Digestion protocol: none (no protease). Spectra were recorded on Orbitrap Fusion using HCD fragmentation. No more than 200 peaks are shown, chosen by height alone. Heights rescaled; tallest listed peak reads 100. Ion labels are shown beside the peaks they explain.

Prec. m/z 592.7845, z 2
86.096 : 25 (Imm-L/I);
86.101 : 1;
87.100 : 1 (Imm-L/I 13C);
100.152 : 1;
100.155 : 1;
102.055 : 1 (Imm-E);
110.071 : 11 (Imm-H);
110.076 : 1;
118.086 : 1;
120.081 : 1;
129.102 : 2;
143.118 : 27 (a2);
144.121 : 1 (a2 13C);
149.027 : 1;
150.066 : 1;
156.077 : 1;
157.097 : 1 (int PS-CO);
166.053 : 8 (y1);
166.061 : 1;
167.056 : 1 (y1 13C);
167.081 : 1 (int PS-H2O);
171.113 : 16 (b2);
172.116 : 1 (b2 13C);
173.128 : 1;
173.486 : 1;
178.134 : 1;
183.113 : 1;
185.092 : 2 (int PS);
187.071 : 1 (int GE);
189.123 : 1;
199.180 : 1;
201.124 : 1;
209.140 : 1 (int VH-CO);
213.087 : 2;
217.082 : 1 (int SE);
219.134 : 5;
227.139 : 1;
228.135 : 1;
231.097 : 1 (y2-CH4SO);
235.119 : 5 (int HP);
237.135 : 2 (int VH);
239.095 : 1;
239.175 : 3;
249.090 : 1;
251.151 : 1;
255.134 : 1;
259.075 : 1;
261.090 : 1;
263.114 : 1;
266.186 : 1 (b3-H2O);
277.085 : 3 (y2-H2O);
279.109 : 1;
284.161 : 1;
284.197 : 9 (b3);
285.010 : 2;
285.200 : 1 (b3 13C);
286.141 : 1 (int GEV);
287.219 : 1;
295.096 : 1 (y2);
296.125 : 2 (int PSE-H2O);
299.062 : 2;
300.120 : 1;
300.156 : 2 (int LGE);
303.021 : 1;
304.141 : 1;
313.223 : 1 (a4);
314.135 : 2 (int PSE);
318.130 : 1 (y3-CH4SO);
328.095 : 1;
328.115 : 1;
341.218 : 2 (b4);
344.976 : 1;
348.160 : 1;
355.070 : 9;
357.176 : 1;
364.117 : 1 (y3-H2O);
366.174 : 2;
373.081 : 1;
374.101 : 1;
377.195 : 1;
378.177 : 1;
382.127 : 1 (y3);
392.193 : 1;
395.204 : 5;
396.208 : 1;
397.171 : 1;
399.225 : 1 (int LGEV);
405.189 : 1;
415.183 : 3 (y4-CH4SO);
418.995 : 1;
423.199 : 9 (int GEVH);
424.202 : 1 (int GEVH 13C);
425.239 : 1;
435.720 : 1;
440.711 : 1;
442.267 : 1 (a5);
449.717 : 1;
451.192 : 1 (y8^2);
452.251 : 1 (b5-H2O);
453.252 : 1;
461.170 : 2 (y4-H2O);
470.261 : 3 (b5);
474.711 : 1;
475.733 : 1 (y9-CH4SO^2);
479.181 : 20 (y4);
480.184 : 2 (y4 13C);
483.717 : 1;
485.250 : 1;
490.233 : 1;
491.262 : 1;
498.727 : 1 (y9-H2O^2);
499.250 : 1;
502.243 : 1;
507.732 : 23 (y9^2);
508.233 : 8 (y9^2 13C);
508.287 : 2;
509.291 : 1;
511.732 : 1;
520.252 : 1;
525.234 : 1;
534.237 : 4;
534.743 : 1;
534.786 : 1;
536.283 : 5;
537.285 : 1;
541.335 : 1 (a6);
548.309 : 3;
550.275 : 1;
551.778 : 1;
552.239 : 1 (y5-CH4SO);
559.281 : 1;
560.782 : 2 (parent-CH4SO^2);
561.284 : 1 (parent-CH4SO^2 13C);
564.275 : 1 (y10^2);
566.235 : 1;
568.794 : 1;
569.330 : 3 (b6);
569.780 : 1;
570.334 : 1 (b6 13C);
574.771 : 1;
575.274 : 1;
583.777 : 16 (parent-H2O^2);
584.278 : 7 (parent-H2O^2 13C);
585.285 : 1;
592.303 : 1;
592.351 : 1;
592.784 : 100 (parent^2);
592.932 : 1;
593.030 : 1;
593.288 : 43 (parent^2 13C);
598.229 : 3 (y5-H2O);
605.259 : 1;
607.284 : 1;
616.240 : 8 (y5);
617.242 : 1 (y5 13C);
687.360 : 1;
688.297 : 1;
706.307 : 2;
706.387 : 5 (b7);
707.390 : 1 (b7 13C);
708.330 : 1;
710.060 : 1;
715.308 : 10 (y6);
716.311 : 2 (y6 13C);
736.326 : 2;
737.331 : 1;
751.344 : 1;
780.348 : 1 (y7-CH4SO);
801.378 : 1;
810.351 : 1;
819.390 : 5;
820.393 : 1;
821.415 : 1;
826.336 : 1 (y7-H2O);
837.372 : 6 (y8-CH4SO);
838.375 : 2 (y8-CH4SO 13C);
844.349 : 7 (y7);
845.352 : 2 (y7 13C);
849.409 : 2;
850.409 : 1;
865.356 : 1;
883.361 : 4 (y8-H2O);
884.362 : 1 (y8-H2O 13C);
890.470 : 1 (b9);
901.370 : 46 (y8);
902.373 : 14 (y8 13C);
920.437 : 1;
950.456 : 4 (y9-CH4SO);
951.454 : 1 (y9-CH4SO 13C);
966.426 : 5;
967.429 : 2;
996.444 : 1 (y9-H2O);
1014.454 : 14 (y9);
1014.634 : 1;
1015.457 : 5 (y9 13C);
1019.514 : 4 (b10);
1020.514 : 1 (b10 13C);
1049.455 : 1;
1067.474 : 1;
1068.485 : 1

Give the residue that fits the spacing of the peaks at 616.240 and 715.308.
Peak-to-peak difference 99.068; matches valine (V), residue mass 99.068.

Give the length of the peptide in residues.
It contains 11 residues.

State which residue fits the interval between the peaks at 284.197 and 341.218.
Observed 57.021, residue mass 57.021, matched to glycine (G).

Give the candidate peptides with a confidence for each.
- GLLGEVHPSEM[Oxidation] (secure)
Probable second peptide in the scan: KTMEDTLM[Oxidation]TV [z=2] - 118.086 y1, 219.134 y2, 490.233 b4, 605.259 b5, 706.307 b6, 819.390 b7, 966.426 b8, 1067.474 b9